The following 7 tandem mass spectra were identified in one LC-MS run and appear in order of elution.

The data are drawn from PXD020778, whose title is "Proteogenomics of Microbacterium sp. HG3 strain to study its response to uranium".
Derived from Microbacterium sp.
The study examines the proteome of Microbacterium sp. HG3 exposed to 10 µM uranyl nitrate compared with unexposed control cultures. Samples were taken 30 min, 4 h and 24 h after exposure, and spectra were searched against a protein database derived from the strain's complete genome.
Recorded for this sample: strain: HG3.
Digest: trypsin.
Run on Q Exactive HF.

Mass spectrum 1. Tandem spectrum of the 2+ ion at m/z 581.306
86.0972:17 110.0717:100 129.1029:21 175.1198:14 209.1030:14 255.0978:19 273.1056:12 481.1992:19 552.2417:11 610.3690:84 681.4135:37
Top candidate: [Acetyl]-TEAHAPAGPIR - 0.90
Identified fragments:
110.0717,immonium H
610.3690,y6
681.4135,y7
255.0978,b2-H2O
481.1992,b4
86.0972,immonium L/I
209.1030,internal AH
175.1198,y1
273.1056,b2
552.2417,b5

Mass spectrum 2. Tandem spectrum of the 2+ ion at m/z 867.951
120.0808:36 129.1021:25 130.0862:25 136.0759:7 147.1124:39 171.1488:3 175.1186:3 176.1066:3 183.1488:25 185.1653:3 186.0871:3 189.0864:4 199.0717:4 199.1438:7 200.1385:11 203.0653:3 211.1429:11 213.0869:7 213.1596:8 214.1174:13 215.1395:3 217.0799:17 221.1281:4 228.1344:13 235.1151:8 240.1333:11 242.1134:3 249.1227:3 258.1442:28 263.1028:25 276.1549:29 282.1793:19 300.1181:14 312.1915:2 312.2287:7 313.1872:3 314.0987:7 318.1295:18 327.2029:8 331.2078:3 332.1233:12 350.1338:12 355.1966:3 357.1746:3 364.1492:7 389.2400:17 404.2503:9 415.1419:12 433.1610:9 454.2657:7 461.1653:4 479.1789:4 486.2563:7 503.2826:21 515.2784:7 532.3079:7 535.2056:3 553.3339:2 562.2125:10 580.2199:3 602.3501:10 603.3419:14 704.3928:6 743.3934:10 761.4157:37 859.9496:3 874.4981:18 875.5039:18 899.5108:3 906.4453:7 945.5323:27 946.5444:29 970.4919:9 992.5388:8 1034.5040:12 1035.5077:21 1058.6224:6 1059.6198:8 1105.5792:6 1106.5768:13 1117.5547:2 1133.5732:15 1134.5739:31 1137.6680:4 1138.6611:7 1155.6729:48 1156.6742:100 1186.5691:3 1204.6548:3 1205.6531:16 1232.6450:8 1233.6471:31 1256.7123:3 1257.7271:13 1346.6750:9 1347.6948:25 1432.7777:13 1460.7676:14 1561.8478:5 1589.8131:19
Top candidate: FDSETPIALGTAQGTVK - 0.99
Identified fragments:
1155.6729,y12
147.1124,y1
761.4157,y8
120.0808,immonium F
258.1442,internal GTV
945.5323,y10
129.1021,y1-H2O
130.0862,y1-NH3
263.1028,b2
282.1793,internal PIA
875.5039,y9 iso1
318.1295,internal SET
874.4981,y9
603.3419,y6
300.1181,internal SET-H2O
350.1338,b3
332.1233,b3-H2O
240.1333,internal GTV-H2O
743.3934,y8-H2O
562.2125,b5-H2O
404.2503,y4
1059.6198,y11 iso1
515.2784,y5-NH3
532.3079,y5
1058.6224,y11
704.3928,y7
479.1789,b4
461.1653,b4-H2O
1137.6680,y12-H2O
1256.7123,y13
580.2199,b5
312.1915,internal TPI
553.3339,internal PIALGT
Likely interfering peptide: NPFRVEYQVVNLEK, charge 2, m/z 867.96; its peaks: y2 276.1549, y3 389.2400, y4 503.2826, y5 602.3501, b7 906.4453, y8 992.5388, b8 1034.5040, b9 1133.5732, b10 1232.6450, b11 1346.6750

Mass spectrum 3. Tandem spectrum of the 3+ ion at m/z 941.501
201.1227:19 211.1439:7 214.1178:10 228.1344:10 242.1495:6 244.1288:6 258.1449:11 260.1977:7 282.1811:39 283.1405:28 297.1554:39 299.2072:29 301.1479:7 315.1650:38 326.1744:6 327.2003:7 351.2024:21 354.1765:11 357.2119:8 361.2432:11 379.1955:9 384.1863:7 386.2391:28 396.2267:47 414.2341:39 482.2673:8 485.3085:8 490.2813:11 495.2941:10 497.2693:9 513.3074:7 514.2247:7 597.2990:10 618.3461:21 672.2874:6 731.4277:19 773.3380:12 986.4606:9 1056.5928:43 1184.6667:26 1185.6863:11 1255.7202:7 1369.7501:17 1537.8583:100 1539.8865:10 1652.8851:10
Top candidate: VSLGGVTSANNGLDPANAKDPILQETIK - 0.99
Identified fragments:
1537.8583,y14
396.2267,b5-H2O
1056.5928,y9
282.1811,b3-H2O
414.2341,b5
315.1650,internal AKD
283.1405,internal PAN
386.2391,a5
618.3461,y5
731.4277,y6
201.1227,internal SL
1369.7501,y12
258.1449,internal SLG
354.1765,internal PANA
490.2813,y4
361.2432,y3
228.1344,internal LGG
214.1178,internal GGV
597.2990,internal PANAKD
1652.8851,y15
495.2941,b6-H2O
485.3085,a6
482.2673,internal PANAK
357.2119,b4
1255.7202,y11
327.2003,internal LGGV
513.3074,b6
211.1439,internal PI
260.1977,y2
242.1495,internal LQ
244.1288,internal KD

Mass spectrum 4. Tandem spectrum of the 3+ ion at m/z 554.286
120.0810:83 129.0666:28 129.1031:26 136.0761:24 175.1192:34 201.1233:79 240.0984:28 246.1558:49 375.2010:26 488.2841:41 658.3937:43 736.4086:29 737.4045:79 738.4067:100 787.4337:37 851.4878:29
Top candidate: ESEAVASTVEGIIEAR - 0.90
Identified fragments:
246.1558,y2
658.3937,y6
488.2841,y4
787.4337,y7
175.1192,y1
375.2010,y3

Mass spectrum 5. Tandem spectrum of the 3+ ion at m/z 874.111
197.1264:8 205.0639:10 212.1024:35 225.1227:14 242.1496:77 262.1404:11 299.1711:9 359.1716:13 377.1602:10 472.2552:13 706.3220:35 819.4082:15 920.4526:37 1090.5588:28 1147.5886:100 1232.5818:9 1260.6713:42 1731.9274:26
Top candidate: IQGM[Oxidation]EDAKPNFLLGGLTITEVDDK - 0.90
Identified fragments:
1147.5886,y11
242.1496,b2
1260.6713,y12
920.4526,y8
212.1024,internal PN
706.3220,y6
1090.5588,y10
1731.9274,y16
819.4082,y7
225.1227,b2-NH3
472.2552,internal PNFL
359.1716,internal PNF
262.1404,y2
205.0639,internal GM[Oxidation]
377.1602,y3
299.1711,b3

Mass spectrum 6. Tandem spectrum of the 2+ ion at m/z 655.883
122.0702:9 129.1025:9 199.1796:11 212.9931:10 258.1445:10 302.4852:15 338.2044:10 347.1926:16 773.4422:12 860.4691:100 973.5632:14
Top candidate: [Gln->pyro-Glu]-QILISELALAEK - 0.90
Identified fragments:
860.4691,y8
347.1926,y3
973.5632,y9
773.4422,y7
258.1445,y2-H2O
338.2044,b3
129.1025,y1-H2O

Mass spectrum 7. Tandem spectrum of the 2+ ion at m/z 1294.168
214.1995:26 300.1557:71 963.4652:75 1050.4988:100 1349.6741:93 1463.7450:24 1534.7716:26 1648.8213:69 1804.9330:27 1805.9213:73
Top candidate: LDALQELGVDAIWLSPFMTSPQR - 0.90
Identified fragments:
1050.4988,y9
1349.6741,y11
963.4652,y8
300.1557,b3
1648.8213,y14
1804.9330,y16